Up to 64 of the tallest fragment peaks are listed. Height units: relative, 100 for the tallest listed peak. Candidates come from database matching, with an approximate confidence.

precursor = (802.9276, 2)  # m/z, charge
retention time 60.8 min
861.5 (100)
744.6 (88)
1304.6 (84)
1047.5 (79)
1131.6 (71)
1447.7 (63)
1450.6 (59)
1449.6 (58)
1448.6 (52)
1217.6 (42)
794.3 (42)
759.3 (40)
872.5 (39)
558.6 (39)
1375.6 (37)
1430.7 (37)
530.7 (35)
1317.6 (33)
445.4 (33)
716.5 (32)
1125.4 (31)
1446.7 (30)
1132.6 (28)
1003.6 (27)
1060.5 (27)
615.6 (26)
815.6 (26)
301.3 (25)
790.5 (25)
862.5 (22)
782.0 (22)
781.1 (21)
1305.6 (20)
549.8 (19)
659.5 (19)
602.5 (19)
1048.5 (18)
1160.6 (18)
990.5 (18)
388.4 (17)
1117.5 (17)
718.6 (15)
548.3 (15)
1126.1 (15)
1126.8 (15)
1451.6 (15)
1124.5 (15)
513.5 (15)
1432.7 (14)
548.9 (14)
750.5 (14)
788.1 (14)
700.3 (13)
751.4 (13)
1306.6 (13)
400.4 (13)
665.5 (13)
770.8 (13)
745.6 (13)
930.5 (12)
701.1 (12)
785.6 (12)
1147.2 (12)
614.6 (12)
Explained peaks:
790.5 → y7
861.5 → y8 +A
990.5 → y9 +E
1047.5 → y10 +G
1160.6 → y11 +L
1217.6 → y12 +G
1304.6 → y13 +S
301.3 → b1 +(tmt)-A
445.4 → b3 +SG
744.6 → b6 +LGE
815.6 → b7 +A
872.5 → b8 +G
1003.6 → b9 +M
1060.5 → b10 +G
1131.6 → b11 +A
1317.6 → b12 +W
1430.7 → b13 +L
794.3 → prec-H2O^2
745.6 → b6+i
862.5 → y8+i
1048.5 → y10+i
1132.6 → b11+i
1305.6 → y13+i
Rank 1: (tmt)-ASGLGEAGMGAWLR (0.99)
Chemical formula: C67[13C]4H114N19[15N]O20S | Precursor mass error: +3.9 ppm | Cleavages seen: 13 of 13 | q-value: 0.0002 | From protein: Phosphatidylinositol 3,4,5-trisphosphate 5-phosphatase 2 (Inppl1, Q6P549) | Taxon: Mus musculus | Measured neutral mass: 1603.841 Da

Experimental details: Derived from Mus musculus. Proteolysis was carried out with trypsin. Instrument: LTQ Orbitrap Velos; fragmentation: CID. Fragment masses are of low resolution, good to about 0.5 m/z.